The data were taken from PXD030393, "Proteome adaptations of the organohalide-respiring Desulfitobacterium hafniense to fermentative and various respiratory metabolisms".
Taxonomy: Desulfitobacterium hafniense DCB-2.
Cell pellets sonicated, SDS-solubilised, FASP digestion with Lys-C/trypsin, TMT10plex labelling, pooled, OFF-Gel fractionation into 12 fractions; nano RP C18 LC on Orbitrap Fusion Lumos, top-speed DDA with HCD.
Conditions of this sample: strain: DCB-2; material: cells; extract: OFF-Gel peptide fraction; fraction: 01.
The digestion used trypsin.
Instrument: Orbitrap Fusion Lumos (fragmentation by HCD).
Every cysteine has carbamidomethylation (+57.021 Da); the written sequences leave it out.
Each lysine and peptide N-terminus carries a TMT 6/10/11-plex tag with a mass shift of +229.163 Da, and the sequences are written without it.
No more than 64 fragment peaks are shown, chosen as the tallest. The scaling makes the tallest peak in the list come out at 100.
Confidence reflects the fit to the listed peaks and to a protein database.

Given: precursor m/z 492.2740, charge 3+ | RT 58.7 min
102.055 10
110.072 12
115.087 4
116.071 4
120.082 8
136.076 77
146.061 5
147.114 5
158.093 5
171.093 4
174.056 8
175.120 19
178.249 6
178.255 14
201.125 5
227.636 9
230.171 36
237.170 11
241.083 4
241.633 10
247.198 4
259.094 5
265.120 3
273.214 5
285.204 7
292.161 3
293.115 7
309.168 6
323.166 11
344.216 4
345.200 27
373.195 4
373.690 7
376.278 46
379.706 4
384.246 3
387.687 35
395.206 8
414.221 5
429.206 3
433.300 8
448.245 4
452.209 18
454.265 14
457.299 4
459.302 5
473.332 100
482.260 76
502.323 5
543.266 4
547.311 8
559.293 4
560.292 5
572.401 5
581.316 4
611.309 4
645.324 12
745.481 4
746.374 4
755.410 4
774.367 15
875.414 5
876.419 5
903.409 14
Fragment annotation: y1 +K 376.278, y2 +P 473.332, y2^2 237.170, y3 +V 572.401, b1 +D 345.200, b2 +H 482.260, b2^2 241.633, b3 +Y 645.324, b3^2 323.166, b4 +E 774.367, b4^2 387.687, b5 +E 903.409, b5^2 452.209, a2 454.265, a4 746.374, a5 875.414, EE-H2O internal 241.083, EE internal 259.094, YE-CO internal 265.120, YE internal 293.115, immonium E 102.055, immonium H 110.072, immonium Y 136.076, cleaved tag 230.171, a5 iso1 876.419
Peptide call: DHYEEVPK
Conf.: 99%
Calculated monoisotopic mass: 1473.7869 Da
Error: +9.0 ppm
Share of listed intensity explained: 72%
Cleavages seen: 7 of 7
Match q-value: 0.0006
Taxon: Desulfitobacterium hafniense
Observed mass: 1473.800 Da
Termini: one end was not made by the enzyme